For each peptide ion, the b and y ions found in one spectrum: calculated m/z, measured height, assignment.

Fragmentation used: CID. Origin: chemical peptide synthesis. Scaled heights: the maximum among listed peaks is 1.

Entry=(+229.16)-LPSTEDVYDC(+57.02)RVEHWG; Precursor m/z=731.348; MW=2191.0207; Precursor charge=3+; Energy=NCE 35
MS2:
262.119 (0.03) <y2> / 343.254 (0.11) <b1> / 399.178 (0.06) <y3> / 440.307 (0.01) <b2>
472.214 (0.18) <y7^2> / 527.339 (0.04) <b3> / 528.220 (0.05) <y4> / 529.727 (0.05) <y8^2>
611.259 (0.06) <y9^2> / 627.289 (0.03) <y5> / 628.387 (0.05) <b4> / 660.793 (0.20) <y10^2>
718.307 (0.03) <y11^2> / 757.429 (0.04) <b5> / 783.390 (0.10) <y6> / 833.352 (0.12) <y13^2>
872.456 (0.26) <b6> / 876.868 (0.01) <y14^2> / 897.432 (0.68) <b13^2> / 925.394 (0.11) <y15^2>
943.420 (0.07) <y7> / 965.962 (1.00) <b14^2> / 971.525 (0.10) <b7> / 1058.447 (0.04) <y8>
1059.002 (0.04) <b15^2> / 1134.588 (0.01) <b8> / 1221.511 (0.05) <y9> / 1249.615 (0.11) <b9>
END

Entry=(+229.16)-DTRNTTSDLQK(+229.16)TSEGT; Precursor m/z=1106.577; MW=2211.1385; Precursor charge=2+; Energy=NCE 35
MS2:
345.197 (0.02) <b1> / 560.775 (0.01) <b8^2> / 851.467 (0.05) <y6> / 859.976 (0.06) <b11^2>
883.958 (0.04) <y14^2> / 910.499 (0.04) <b12^2> / 918.484 (0.01) <b6> / 934.482 (1.00) <y15^2>
954.015 (0.01) <b13^2> / 979.526 (0.02) <y7> / 1005.516 (0.02) <b7> / 1018.537 (0.09) <b14^2>
1047.047 (0.05) <b15^2> / 1120.543 (0.16) <b8> / 1233.627 (0.01) <b9> / 1294.669 (0.02) <y10>
1361.686 (0.03) <b10> / 1496.764 (0.02) <y12> / 1610.807 (0.01) <y13> / 1867.956 (0.02) <y15>
END

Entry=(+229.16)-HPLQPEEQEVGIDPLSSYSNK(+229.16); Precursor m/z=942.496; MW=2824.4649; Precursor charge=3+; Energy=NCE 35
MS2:
367.229 (0.09) <b1> / 376.276 (0.15) <y1> / 414.227 (0.03) <y5^2> / 457.743 (0.02) <y6^2>
464.282 (0.03) <b2> / 490.319 (0.15) <y2> / 514.285 (0.02) <y7^2> / 530.785 (0.06) <b7^2>
562.811 (0.36) <y8^2> / 577.351 (0.38) <y3> / 594.814 (0.12) <b8^2> / 620.325 (0.09) <y9^2>
659.335 (0.58) <b9^2> / 676.867 (0.03) <y10^2> / 705.424 (0.50) <b4> / 708.870 (0.82) <b10^2>
737.380 (1.00) <b11^2> / 740.414 (0.23) <y4> / 754.912 (0.05) <y12^2> / 793.922 (0.73) <b12^2>
802.477 (0.11) <b5> / 819.433 (0.06) <y13^2> / 827.446 (0.27) <y5> / 851.436 (0.76) <b13^2>
883.462 (0.06) <y14^2> / 899.962 (0.18) <b14^2> / 914.478 (0.58) <y6> / 931.520 (0.05) <b6>
956.504 (0.14) <b15^2> / 1000.020 (0.15) <b16^2> / 1012.505 (0.03) <y16^2> / 1027.562 (0.09) <y7>
1043.536 (0.12) <b17^2> / 1060.562 (0.15) <b7> / 1061.031 (0.21) <y17^2> / 1124.615 (0.86) <y8>
1125.068 (0.47) <b18^2> / 1168.584 (0.12) <b19^2> / 1181.602 (0.06) <y19^2> / 1188.621 (0.06) <b8>
1225.605 (0.21) <b20^2> / 1230.129 (0.09) <y20^2> / 1239.642 (0.62) <y9> / 1317.664 (0.08) <b9>
1352.726 (0.09) <y10> / 1409.747 (0.33) <y11> / 1416.732 (0.14) <b10> / 1473.754 (0.05) <b11>
1508.816 (0.06) <y12> / 1586.838 (0.08) <b12> / 1637.858 (0.02) <y13> / 1701.865 (0.15) <b13>
END

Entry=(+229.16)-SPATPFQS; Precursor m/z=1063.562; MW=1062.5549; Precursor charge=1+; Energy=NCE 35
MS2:
317.202 (0.08) <b1> / 381.177 (0.01) <y3> / 414.255 (0.02) <b2> / 478.230 (0.21) <y4>
485.292 (0.21) <b3> / 579.277 (0.08) <y5> / 586.340 (1.00) <b4> / 683.393 (0.01) <b5>
747.367 (0.61) <y7> / 830.461 (0.24) <b6> / 958.520 (0.78) <b7>
END

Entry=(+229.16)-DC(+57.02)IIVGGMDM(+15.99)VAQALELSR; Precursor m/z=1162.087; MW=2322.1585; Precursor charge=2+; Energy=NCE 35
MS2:
505.228 (0.29) <b2> / 618.312 (0.57) <b3> / 731.396 (1.00) <b4> / 816.457 (0.14) <y7>
830.464 (1.00) <b5> / 887.486 (0.57) <b6> / 944.507 (0.14) <b7> / 1133.598 (0.57) <y10>
1190.575 (0.71) <b9> / 1436.678 (0.29) <b11> / 1493.709 (0.57) <y14> / 1592.777 (0.29) <y15>
END

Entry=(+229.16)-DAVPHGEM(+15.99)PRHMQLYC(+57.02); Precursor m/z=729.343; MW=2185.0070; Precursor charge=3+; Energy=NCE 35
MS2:
342.112 (0.25) <y2> / 345.197 (0.15) <b1> / 375.211 (0.10) <b5^2> / 403.722 (0.06) <b6^2>
416.234 (0.06) <b2> / 455.196 (0.08) <y3> / 468.243 (0.08) <b7^2> / 515.303 (0.37) <b3>
541.761 (0.23) <b8^2> / 552.758 (0.06) <y8^2> / 583.254 (0.08) <y4> / 590.287 (0.04) <b9^2>
612.355 (0.12) <b4> / 626.275 (0.08) <y9^2> / 668.337 (0.06) <b10^2> / 690.797 (0.21) <y10^2>
714.295 (0.48) <y5> / 719.307 (0.10) <y11^2> / 736.867 (0.06) <b11^2> / 749.414 (0.15) <b5>
787.837 (0.06) <y12^2> / 802.387 (0.35) <b12^2> / 806.436 (0.02) <b6> / 836.363 (0.10) <y13^2>
851.354 (0.04) <y6> / 866.416 (0.83) <b13^2> / 921.416 (0.15) <y15^2> / 922.958 (1.00) <b14^2>
935.478 (0.10) <b7> / 1004.490 (0.60) <b15^2> / 1007.455 (0.06) <y7> / 1082.514 (0.02) <b8>
1104.508 (0.15) <y8> / 1251.543 (0.02) <y9> / 1437.607 (0.04) <y11>
END

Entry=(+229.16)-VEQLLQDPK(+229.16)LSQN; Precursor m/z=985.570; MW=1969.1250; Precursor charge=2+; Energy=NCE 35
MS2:
329.239 (0.02) <b1> / 458.281 (0.05) <b2> / 586.340 (0.09) <b3> / 699.424 (0.13) <b4>
755.456 (0.12) <b9^2> / 756.933 (0.01) <y11^2> / 811.998 (0.07) <b10^2> / 812.508 (0.17) <b5>
818.493 (0.03) <y5> / 821.454 (0.01) <y12^2> / 855.514 (0.13) <b11^2> / 915.546 (0.89) <y6>
919.543 (0.17) <b12^2> / 940.567 (0.16) <b6> / 1030.573 (0.08) <y7> / 1055.593 (1.00) <b7>
1158.632 (0.04) <y8> / 1271.716 (0.04) <y9> / 1384.800 (0.02) <y10> / 1509.904 (0.01) <b9>
1512.858 (0.01) <y11> / 1641.901 (0.02) <y12>
END

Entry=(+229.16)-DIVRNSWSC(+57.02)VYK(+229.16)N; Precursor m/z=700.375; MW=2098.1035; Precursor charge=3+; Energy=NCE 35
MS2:
327.195 (0.06) <y3^2> / 345.197 (0.66) <b1> / 357.229 (0.17) <b4^2> / 376.729 (0.01) <y4^2>
414.250 (0.30) <b5^2> / 457.766 (0.11) <b6^2> / 458.281 (0.34) <b2> / 490.319 (0.29) <y2>
500.260 (0.10) <y6^2> / 550.806 (0.17) <b7^2> / 557.350 (0.34) <b3> / 593.300 (0.16) <y7^2>
594.322 (0.29) <b8^2> / 636.816 (0.56) <y8^2> / 653.382 (1.00) <y3> / 674.337 (0.79) <b9^2>
693.837 (0.04) <y9^2> / 713.451 (0.07) <b4> / 723.872 (0.43) <b10^2> / 752.450 (0.31) <y4>
771.888 (0.14) <y10^2> / 805.403 (0.40) <b11^2> / 821.422 (0.24) <y11^2> / 827.494 (0.11) <b5>
877.964 (0.96) <y12^2> / 912.481 (0.24) <y5> / 914.526 (0.10) <b6> / 984.032 (0.13) <b12^2>
999.513 (0.31) <y6> / 1100.605 (0.06) <b7> / 1185.592 (0.06) <y7> / 1187.637 (0.06) <b8>
1272.624 (0.07) <y8> / 1386.667 (0.06) <y9> / 1446.736 (0.04) <b10> / 1609.799 (0.04) <b11>
END

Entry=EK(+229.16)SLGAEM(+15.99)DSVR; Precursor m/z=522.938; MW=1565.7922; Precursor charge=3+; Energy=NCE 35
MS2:
175.119 (0.20) <y1> / 238.627 (0.02) <y4^2> / 244.158 (0.04) <b2^2> / 274.187 (0.11) <y2>
287.674 (0.05) <b3^2> / 312.145 (0.11) <y5^2> / 344.216 (0.21) <b4^2> / 361.219 (0.14) <y3>
372.726 (0.07) <b5^2> / 376.666 (0.34) <y6^2> / 408.245 (0.23) <b6^2> / 412.184 (0.34) <y7^2>
440.695 (0.98) <y8^2> / 472.766 (0.20) <b7^2> / 476.246 (0.25) <y4> / 487.308 (0.34) <b2>
497.237 (0.39) <y9^2> / 540.753 (0.16) <y10^2> / 546.284 (0.14) <b8^2> / 574.340 (0.41) <b3>
603.797 (0.07) <b9^2> / 623.282 (0.54) <y5> / 647.313 (0.05) <b10^2> / 687.424 (0.45) <b4>
696.848 (0.23) <b11^2> / 744.445 (0.12) <b5> / 752.324 (0.52) <y6> / 815.482 (0.07) <b6>
823.361 (0.21) <y7> / 880.383 (1.00) <y8>
END

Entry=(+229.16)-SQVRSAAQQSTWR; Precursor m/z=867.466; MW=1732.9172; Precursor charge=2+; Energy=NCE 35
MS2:
317.202 (0.15) <b1> / 361.198 (0.18) <y2> / 445.261 (0.44) <b2> / 462.246 (0.15) <y3>
517.754 (0.03) <y9^2> / 529.301 (0.13) <b8^2> / 544.329 (0.33) <b3> / 549.278 (0.21) <y4>
593.331 (0.28) <b9^2> / 595.805 (0.08) <y10^2> / 636.847 (0.33) <b10^2> / 645.339 (0.23) <y11^2>
677.337 (0.18) <y5> / 687.370 (0.90) <b11^2> / 700.430 (0.59) <b4> / 709.368 (0.26) <y12^2>
780.410 (0.90) <b12^2> / 787.462 (0.21) <b5> / 805.395 (0.21) <y6> / 876.432 (0.21) <y7>
929.537 (0.23) <b7> / 947.469 (0.38) <y8> / 1034.501 (1.00) <y9> / 1057.595 (0.33) <b8>
1185.654 (0.28) <b9> / 1190.603 (0.05) <y10> / 1272.686 (0.36) <b10> / 1289.671 (0.05) <y11>
1373.733 (0.33) <b11> / 1559.813 (0.97) <b12>
END

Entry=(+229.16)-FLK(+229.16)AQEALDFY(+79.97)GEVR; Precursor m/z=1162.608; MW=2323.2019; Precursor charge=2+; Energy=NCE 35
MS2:
377.239 (0.03) <b1> / 460.251 (0.05) <y4> / 483.192 (0.03) <y7^2> / 490.323 (0.05) <b2>
623.882 (0.04) <b7^2> / 680.424 (0.02) <b8^2> / 703.281 (0.06) <y5> / 703.803 (0.02) <y11^2>
737.937 (0.08) <b9^2> / 739.322 (0.02) <y12^2> / 811.471 (0.08) <b10^2> / 847.581 (0.34) <b3>
850.349 (0.96) <y6> / 917.951 (0.08) <y13^2> / 918.618 (0.19) <b4> / 932.986 (0.03) <b11^2>
961.497 (0.05) <b12^2> / 965.376 (0.19) <y7> / 974.493 (0.49) <y14^2> / 1026.018 (0.09) <b13^2>
1046.676 (0.23) <b5> / 1075.552 (0.15) <b14^2> / 1078.460 (0.15) <y8> / 1149.498 (0.12) <y9>
1175.719 (0.28) <b6> / 1246.756 (0.20) <b7> / 1278.540 (0.06) <y10> / 1359.840 (0.23) <b8>
1406.599 (0.02) <y11> / 1474.867 (1.00) <b9> / 1477.636 (0.18) <y12> / 1621.935 (0.08) <b10>
1834.894 (0.04) <y13> / 1864.965 (0.02) <b11> / 1921.987 (0.01) <b12> / 1947.978 (0.03) <y14>
END

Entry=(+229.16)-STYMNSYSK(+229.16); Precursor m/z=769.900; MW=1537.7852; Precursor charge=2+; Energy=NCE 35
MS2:
317.202 (0.27) <b1> / 376.276 (0.48) <y1> / 418.250 (0.27) <b2> / 463.308 (0.52) <y2>
479.747 (0.06) <y6^2> / 581.313 (0.55) <b3> / 611.802 (0.05) <y8^2> / 626.371 (0.41) <y3>
712.354 (0.59) <b4> / 713.403 (0.89) <y4> / 826.397 (0.52) <b5> / 827.446 (1.00) <y5>
913.429 (0.31) <b6> / 958.487 (0.73) <y6> / 1076.492 (0.27) <b7> / 1121.550 (0.41) <y7>
1163.524 (0.25) <b8> / 1222.598 (0.44) <y8>
END

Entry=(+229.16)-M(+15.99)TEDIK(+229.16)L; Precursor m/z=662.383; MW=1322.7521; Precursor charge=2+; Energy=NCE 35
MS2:
377.206 (0.08) <b1> / 474.284 (0.01) <y6^2> / 478.253 (0.02) <b2> / 489.360 (0.13) <y2>
596.836 (0.36) <b6^2> / 602.444 (1.00) <y3> / 607.296 (0.08) <b3> / 717.471 (0.15) <y4>
722.323 (0.49) <b4> / 835.407 (0.06) <b5> / 846.513 (0.11) <y5> / 947.561 (0.17) <y6>
END